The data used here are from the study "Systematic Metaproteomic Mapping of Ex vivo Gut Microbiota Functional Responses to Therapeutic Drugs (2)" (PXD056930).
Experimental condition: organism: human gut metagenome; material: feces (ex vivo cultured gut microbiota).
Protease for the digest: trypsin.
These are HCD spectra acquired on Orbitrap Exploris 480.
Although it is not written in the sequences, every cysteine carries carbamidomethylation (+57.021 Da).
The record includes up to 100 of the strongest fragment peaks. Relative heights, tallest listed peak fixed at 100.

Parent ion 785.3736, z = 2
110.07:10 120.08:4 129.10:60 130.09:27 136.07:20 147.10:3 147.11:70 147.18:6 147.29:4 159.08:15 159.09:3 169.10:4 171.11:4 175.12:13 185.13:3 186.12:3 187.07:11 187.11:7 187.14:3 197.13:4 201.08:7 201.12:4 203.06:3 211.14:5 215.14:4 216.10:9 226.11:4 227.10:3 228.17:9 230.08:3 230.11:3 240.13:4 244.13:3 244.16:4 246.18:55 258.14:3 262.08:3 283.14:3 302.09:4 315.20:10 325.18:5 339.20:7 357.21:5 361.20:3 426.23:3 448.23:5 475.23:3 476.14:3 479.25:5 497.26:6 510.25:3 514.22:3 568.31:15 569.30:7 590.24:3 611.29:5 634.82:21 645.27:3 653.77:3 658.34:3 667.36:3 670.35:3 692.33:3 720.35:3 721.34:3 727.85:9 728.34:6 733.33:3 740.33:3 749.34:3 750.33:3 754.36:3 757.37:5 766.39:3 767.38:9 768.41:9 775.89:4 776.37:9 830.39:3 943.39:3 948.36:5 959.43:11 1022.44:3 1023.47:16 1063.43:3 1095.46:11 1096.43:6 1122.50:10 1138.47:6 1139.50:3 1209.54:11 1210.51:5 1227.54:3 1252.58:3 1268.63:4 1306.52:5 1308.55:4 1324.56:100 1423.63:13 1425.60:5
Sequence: DADGTTRLEYSDVK
Estimated confidence: 99%
Competing matches: none
PTMs: none
Molecular formula: C65H104N18O27
Calculated monoisotopic mass: 1568.7318 Da
Error: +0.5 ppm
Bonds covered: 9 of 13
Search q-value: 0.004
Order not fixed by the main ion series: G4-L8
Ion assignments:
129.10  y_1-H2O
130.09  y_1-NH3
136.07  Imm-Y
147.11  y_1
159.08  a_2
187.07  b_2
203.06  int. SD
228.17  y_2-H2O
246.18  y_2
302.09  b_3
361.20  y_3
448.23  y_4
611.29  y_5
634.82  y_11(2+)
653.77  b_12-H2O(2+)
692.33  y_12(2+)
727.85  y_13(2+)
740.33  y_6
776.37  parent-H2O(2+)
830.39  b_8
959.43  b_9
1122.50  b_10
1209.54  b_11
1268.63  y_11
1306.52  b_12-H2O
1324.56  b_12
1423.63  b_13